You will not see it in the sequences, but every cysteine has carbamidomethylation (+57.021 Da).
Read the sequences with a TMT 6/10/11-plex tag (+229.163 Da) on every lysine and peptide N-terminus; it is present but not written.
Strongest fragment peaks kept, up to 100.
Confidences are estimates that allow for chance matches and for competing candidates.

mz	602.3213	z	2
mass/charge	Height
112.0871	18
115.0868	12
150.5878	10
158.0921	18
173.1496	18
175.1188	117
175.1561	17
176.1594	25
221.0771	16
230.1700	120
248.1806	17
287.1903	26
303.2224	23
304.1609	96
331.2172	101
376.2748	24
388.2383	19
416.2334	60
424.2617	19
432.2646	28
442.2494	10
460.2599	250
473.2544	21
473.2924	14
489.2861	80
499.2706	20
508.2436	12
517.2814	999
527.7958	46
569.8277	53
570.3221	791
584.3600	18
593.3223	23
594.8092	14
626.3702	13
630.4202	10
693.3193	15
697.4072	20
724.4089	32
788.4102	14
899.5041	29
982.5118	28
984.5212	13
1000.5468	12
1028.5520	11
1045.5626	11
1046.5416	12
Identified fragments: 112.0871 -> Imm-R-NH3 | 158.0921 -> y1-NH3 | 175.1188 -> y1 | 230.1700 -> intact tag | 287.1903 -> b1 | 388.2383 -> a2 | 416.2334 -> b2 | 570.3221 -> parent-CH4SO(2+) | 626.3702 -> b4 | 697.4072 -> b5 | 724.4089 -> y7-CH4SO | 788.4102 -> y7
Rank 1: GEPLAM[+15.9949]QGR 90%
Elemental formula: C47[13C]4H87N14[15N]O16S | Monoisotopic mass: 1202.6280 Da | Precursor mass error: -0.0 ppm | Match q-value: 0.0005 | Measured neutral mass: 1202.628 Da | Order not shown by the fragments: P3-L4, M6-G8

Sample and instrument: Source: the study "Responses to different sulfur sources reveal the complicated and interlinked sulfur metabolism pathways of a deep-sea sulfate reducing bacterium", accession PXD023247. organism=Oceanidesulfovibrio marinus. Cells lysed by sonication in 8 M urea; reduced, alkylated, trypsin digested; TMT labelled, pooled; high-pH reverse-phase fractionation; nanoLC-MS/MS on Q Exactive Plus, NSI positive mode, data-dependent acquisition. Conditions of this sample: run type: fraction series; strain: CS1; material: cells. Digested with trypsin. Mass spectrometer Q Exactive Plus, fragmentation HCD.